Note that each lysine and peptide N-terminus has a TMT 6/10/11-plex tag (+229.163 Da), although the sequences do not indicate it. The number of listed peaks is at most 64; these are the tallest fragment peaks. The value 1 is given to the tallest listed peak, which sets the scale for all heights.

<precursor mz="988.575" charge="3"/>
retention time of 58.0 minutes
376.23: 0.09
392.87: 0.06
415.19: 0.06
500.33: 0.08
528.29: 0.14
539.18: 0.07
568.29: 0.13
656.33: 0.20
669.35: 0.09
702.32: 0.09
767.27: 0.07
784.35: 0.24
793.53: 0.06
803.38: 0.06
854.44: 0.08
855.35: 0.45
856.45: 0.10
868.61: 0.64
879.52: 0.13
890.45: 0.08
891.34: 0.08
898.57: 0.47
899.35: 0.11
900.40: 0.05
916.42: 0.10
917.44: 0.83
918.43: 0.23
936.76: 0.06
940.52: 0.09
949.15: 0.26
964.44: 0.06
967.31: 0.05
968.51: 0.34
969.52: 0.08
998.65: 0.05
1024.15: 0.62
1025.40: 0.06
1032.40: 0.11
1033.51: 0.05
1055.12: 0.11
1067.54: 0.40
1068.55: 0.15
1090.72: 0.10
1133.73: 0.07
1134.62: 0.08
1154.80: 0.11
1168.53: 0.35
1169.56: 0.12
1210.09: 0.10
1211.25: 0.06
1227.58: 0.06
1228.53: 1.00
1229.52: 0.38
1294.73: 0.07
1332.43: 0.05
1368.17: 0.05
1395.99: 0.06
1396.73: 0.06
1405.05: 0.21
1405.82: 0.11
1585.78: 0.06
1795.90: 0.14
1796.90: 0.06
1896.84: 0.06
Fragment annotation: y1 (376.23), y2 (539.18), y3 (702.32), y4 (803.38), y5 (917.44), y6 (1032.40), y8 (1228.53), y9 (1585.78), y9^2 (793.53), y11 (1795.90), y11^2 (898.57), y12 (1896.84), y12^2 (949.15), y13^2 (998.65), y14^2 (1055.12), y15^2 (1090.72), y16^2 (1154.80), y19^2 (1332.43), b2 (415.19), b3 (528.29), b4 (656.33), b5 (784.35), b6 (855.35), b7 (968.51), b8 (1067.54), b9 (1168.53), b12^2 (868.61), b15^2 (1024.15), b19^2 (1294.73), b5-NH3 (767.27), a3 (500.33), a7 or y12-NH3^2 (940.52), y17-NH3^2 or y17-H2O^2 (1210.09), b6 iso1 (856.45), y5 iso1 (918.43), b7 iso1 (969.52), y6 iso1 (1033.51), b8 iso1 (1068.55), b9 iso1 (1169.56), y8 iso1 (1229.52), y11 iso1 (1796.90)
Peptide matches:
1) ANLQQAIVTPLKPVDNTYYK (99%)
Molecular formula: C128[13C]12H226N29[15N]3O37 | Matched intensity: 82% | Taxon: Homo sapiens | Measured neutral mass: 2962.703 Da

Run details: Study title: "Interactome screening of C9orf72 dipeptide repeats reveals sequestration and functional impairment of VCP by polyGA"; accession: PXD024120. organism=Homo sapiens. Conditions of this sample: strain: HEK293T; material: cells; extract: streptavidin pull-down of biotinylated proteins; mixed conditions: BioID2 alone, BioID2-polyGP, -polyGA, -polyPA, -polyGR, -polyPR, pools. The peptides come from proteins digested with trypsin. The instrument in this experiment was Orbitrap Fusion Lumos; ions were fragmented by CID. Fragment tolerance: 0.5 m/z.